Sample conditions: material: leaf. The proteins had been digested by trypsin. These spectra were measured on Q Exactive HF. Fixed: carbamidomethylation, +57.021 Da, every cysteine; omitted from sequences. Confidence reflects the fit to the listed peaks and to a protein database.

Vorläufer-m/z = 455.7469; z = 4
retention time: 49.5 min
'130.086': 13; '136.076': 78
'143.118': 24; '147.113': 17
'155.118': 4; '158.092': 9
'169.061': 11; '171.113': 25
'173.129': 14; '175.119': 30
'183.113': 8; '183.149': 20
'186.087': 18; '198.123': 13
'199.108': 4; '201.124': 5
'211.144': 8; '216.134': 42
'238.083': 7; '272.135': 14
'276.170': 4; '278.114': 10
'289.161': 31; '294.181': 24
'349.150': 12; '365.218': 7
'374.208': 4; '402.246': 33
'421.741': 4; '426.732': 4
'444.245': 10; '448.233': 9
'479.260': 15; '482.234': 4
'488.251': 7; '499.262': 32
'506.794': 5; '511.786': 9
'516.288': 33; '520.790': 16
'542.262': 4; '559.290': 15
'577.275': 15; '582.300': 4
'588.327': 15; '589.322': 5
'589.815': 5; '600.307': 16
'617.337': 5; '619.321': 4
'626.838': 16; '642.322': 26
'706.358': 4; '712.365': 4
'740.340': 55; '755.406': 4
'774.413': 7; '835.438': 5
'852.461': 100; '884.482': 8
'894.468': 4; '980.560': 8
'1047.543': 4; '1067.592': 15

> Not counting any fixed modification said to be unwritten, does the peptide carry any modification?
None to report.

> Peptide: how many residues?
It contains 15 residues.

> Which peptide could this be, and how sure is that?
KSLDIERPTYTNLNR
Reliability: 99%

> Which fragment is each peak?
136.076: imm(Y); 216.134: b2; 516.288: y4; 402.246: y3; 499.262: y4-17; 289.161: y2; 175.119: y1; 600.307: y5-17; 520.790: b9^2; 559.290: y9-17^2; 173.129: int SL-28; 272.135: y2-17; 198.123: b2-18; 444.245: b4; 511.786: b9-18^2; 158.092: y1-17; 183.113: int SL-18; 617.337: y5; 201.124: int SL; 421.741: b7^2; 199.108: b2-17
Looks chimeric with: LGQSKPIYNAFK/3 at m/z 455.92, with 147.113: y1; 171.113: b2; 294.181: y2; 365.218: y3; 479.260: y4; 642.322: y5; 755.406: y6; 852.461: y7; 980.560: y8; 1067.592: y9